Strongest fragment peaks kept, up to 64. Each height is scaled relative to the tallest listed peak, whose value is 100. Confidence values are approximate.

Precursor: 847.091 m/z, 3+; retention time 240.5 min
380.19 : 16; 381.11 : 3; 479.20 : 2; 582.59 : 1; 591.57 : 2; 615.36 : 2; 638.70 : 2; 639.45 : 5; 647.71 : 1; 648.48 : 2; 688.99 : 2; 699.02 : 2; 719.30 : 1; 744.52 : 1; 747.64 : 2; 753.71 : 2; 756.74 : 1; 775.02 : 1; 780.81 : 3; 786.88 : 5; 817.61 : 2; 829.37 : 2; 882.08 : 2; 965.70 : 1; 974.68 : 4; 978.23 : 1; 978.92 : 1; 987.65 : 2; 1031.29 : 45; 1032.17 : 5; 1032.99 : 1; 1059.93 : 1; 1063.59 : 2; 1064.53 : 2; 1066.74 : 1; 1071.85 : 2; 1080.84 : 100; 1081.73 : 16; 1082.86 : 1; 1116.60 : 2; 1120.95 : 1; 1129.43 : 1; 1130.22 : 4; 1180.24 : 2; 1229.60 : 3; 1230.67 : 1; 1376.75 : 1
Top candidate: [+229.1629]-LLGQC[+57.0215]DAEIFQEEGQIVPTY [90%]
Chemical formula: C110[13C]4H176N25[15N]O37S
Intensity explained: 67%
Cleavages seen: 6 of 19
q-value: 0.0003
Observed mass: 2538.251 Da
Residues whose order the peaks leave open: L1-E8, F10-E12, E13-Q15, P18-Y20
Labelled peaks:
  380.19 y3
  381.11 y3 isotope
  817.61 b12++
  974.68 b15++
  1031.29 b16++
  1080.84 b17++
  1116.60 b8
  1229.60 b9
  1230.67 b9 isotope

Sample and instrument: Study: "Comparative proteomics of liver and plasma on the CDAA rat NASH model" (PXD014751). Species sampled: Rattus norvegicus. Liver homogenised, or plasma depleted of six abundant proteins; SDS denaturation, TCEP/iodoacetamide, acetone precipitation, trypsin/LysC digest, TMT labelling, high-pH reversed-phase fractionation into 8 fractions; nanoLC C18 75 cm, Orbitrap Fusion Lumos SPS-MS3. Sample details: strain: Han Wistar (RjHan:WI); time: 12 weeks on diet; diet: CDAA and CSAA animals mixed in one TMT plex. The enzyme used for digestion was trypsin. These are CID spectra acquired on Orbitrap Fusion Lumos. MS2 resolution: low (0.5 m/z tolerance).